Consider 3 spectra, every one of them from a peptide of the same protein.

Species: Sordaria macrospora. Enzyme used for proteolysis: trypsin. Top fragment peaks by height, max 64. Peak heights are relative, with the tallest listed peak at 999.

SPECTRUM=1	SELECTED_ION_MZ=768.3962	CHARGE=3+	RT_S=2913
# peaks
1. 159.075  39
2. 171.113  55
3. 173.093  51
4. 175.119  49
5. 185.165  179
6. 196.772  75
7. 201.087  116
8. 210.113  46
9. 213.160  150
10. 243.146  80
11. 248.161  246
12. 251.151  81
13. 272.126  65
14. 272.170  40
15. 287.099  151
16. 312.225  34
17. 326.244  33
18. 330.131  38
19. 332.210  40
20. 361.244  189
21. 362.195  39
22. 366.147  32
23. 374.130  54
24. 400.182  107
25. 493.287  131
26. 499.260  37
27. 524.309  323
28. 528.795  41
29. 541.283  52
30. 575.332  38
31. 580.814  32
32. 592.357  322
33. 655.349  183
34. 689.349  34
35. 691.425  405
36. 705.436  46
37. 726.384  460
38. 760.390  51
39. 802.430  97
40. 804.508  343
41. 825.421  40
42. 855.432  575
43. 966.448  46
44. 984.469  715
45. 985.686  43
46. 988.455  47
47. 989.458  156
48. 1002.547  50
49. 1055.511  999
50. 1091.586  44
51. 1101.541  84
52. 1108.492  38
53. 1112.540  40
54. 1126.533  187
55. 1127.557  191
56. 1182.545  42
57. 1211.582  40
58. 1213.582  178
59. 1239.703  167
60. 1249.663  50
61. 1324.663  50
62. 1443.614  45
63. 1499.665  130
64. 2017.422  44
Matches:
1. NKHLVVIGGGDSAAEEAMYLTK	near certain
Fragment annotation: 159.075 -> internal SA; 171.113 -> internal IG; 173.093 -> internal AE-CO; 185.165 -> internal LV-CO; 201.087 -> internal AE; 213.160 -> internal LV; 243.146 -> b2; 248.161 -> y2; 251.151 -> internal HL; 272.126 -> internal AAE; 287.099 -> internal GGGD; 330.131 -> internal AEE; 361.244 -> y3; 362.195 -> b3-H2O; 366.147 -> internal AMY; 493.287 -> b4; 524.309 -> y4; 575.332 -> b5-NH3; 580.814 -> b12-NH3++; 592.357 -> b5; 655.349 -> y5; 691.425 -> b6; 726.384 -> y6; 804.508 -> b7; 855.432 -> y7; 966.448 -> y8-H2O; 984.469 -> y8; 1055.511 -> y9; 1126.533 -> y10; 1213.582 -> y11; 1499.665 -> y15

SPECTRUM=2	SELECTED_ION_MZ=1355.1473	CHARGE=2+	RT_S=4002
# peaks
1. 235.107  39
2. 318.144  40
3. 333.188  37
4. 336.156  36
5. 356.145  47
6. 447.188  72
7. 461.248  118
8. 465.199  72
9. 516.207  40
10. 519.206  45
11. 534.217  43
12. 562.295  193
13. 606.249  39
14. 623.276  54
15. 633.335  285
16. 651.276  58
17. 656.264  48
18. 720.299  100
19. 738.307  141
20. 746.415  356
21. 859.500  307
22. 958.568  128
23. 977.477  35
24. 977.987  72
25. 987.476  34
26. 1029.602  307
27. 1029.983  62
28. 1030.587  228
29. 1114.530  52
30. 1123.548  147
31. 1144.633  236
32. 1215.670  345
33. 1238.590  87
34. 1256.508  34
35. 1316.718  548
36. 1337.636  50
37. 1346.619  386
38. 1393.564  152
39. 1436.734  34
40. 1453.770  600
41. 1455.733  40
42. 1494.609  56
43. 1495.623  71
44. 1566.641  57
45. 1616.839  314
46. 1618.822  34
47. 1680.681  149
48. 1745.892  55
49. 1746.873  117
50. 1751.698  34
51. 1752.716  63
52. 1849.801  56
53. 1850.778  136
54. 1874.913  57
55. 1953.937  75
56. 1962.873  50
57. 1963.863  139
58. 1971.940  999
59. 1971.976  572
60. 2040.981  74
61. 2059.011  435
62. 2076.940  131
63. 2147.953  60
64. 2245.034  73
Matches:
1. YATEWSPEEYHTADAVILATGASAR	near certain
Fragment annotation: 235.107 -> b2; 318.144 -> b3-H2O; 333.188 -> y3; 336.156 -> b3; 356.145 -> internal PEE; 447.188 -> b4-H2O; 461.248 -> y5; 465.199 -> b4; 519.206 -> internal PEEY; 562.295 -> y6; 633.335 -> y7; 651.276 -> b5; 656.264 -> internal PEEYH; 720.299 -> b6-H2O; 738.307 -> b6; 746.415 -> y8; 859.500 -> y9; 958.568 -> y10; 977.477 -> y19-H2O++; 977.987 -> y19-NH3++; 1029.602 -> y11; 1029.983 -> b18-H2O++; 1114.530 -> y21-NH3++; 1144.633 -> y12; 1215.670 -> y13; 1256.508 -> b10; 1316.718 -> y14; 1346.619 -> parent-NH3++; 1393.564 -> b11; 1436.734 -> y15-NH3; 1453.770 -> y15; 1494.609 -> b12; 1495.623 -> b12 isotope; 1616.839 -> y16; 1680.681 -> b14; 1745.892 -> y17; 1751.698 -> b15; 1752.716 -> b15 isotope; 1850.778 -> b16; 1874.913 -> y18; 1963.863 -> b17; 1971.976 -> y19; 2040.981 -> y20-H2O; 2059.011 -> y20; 2076.940 -> b18

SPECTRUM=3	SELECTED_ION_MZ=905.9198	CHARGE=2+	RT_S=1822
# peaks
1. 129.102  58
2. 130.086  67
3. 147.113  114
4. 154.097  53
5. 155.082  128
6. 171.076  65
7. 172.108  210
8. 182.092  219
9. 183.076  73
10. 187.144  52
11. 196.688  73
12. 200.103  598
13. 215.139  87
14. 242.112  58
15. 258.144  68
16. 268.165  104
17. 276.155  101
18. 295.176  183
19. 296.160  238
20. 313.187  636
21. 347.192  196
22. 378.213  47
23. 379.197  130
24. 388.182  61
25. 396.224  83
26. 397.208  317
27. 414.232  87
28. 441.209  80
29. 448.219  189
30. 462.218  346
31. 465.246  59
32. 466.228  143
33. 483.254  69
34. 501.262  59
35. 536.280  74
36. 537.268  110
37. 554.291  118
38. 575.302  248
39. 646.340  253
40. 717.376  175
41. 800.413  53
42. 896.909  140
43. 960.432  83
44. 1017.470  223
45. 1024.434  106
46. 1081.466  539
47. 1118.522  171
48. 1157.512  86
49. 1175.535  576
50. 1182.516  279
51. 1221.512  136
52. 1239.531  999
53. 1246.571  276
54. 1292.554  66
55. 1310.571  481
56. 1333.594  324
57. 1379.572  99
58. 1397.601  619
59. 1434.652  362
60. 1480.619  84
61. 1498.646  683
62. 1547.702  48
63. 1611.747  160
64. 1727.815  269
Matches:
1. QAITSAGTGC[Carbamidomethyl]M[Oxidation]AALDAEK	near certain
Fragment annotation: 129.102 -> y1-H2O; 130.086 -> y1-NH3; 147.113 -> y1; 172.108 -> a2; 182.092 -> b2-H2O; 183.076 -> b2-NH3; 187.144 -> internal IT-CO; 200.103 -> b2; 215.139 -> internal IT; 258.144 -> y2-H2O; 276.155 -> y2; 295.176 -> b3-H2O; 296.160 -> b3-NH3; 313.187 -> b3; 347.192 -> y3; 396.224 -> b4-H2O; 397.208 -> b4-NH3; 414.232 -> b4; 462.218 -> y4; 483.254 -> b5-H2O; 501.262 -> b5; 554.291 -> b6-H2O; 575.302 -> y5; 646.340 -> y6; 717.376 -> y7; 800.413 -> y8-CH4SO; 896.909 -> parent-H2O++; 1017.470 -> y10-CH4SO; 1024.434 -> y9; 1081.466 -> y10; 1175.535 -> y12-CH4SO; 1182.516 -> y11; 1221.512 -> y12-H2O; 1239.531 -> y12; 1246.571 -> y13-CH4SO; 1292.554 -> y13-H2O; 1310.571 -> y13; 1397.601 -> y14; 1434.652 -> y15-CH4SO; 1498.646 -> y15; 1611.747 -> y16

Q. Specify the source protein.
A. Thioredoxin reductase (SMACR_01623, A0A8S9A557).

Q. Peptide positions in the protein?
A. YATEWSPEEYHTADAVILATGASAR (98-122), NKHLVVIGGGDSAAEEAMYLTK (152-173), QAITSAGTGCMAALDAEK (295-312).

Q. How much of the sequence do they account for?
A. covered=65; length=334 residues; coverage=19%